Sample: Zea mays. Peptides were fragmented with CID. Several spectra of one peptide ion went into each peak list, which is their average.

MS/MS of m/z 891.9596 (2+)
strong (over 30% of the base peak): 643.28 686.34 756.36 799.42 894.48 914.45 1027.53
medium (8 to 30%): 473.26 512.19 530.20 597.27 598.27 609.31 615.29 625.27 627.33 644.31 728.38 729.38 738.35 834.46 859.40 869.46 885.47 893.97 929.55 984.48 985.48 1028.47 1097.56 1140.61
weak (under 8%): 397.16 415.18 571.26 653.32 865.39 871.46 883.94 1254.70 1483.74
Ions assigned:
* 686.34 = y6
* 1027.53 = y9
* 914.45 = y8
* 643.28 = b6
* 756.36 = b7
* 799.42 = y7
* 625.27 = b6-H2O
* 512.19 = b5-H2O
* 615.29 = a6
* 738.35 = b7-H2O
* 1140.61 = y10
* 530.20 = b5
* 985.48 = b9 13C
* 984.48 = b9
* 1097.56 = b10
* 728.38 = a7
* 1483.74 = y13
* 415.18 = b4
* 397.16 = b4-H2O
Interpretation: EGLDDLILDIPNAQEK, 99%
Modified residues: none; Formula: C77H127N19O29; Theoretical neutral mass: 1781.9047 Da; Cleavages seen: 8 of 15